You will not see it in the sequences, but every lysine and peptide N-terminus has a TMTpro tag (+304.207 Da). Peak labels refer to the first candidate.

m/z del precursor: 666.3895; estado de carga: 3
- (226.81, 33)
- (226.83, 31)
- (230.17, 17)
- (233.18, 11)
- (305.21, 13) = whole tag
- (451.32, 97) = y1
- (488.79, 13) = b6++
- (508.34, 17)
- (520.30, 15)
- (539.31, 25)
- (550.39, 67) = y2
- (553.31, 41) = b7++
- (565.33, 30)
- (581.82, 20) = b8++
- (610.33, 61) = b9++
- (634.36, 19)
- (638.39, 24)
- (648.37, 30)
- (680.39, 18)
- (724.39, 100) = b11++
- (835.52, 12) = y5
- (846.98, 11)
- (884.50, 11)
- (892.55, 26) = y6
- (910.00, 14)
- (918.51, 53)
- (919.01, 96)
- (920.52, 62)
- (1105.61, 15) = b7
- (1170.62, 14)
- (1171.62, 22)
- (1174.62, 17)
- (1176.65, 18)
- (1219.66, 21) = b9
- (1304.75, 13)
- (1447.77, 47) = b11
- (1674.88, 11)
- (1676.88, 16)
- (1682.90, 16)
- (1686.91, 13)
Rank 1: RAELTTEGGLDVK
P(correct): 99%
Monoisotopic mass: 1996.1450 Da | Backbone bonds with an ion: 6 of 12 | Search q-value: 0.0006 | Protein's organism: Bdellovibrio bacteriovorus | Precursor neutral mass: 1996.147 Da

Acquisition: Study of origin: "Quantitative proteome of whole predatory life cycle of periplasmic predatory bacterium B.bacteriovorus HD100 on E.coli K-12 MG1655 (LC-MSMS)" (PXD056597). The sample originates from Bdellovibrio bacteriovorus HD100. Sample details: strain: HD100 and K-12 MG1655; material: cell pellet; genotype: wild type; medium: Ca/HEPES buffer. The proteins were cleaved with trypsin. Instrument used: Orbitrap Fusion Lumos.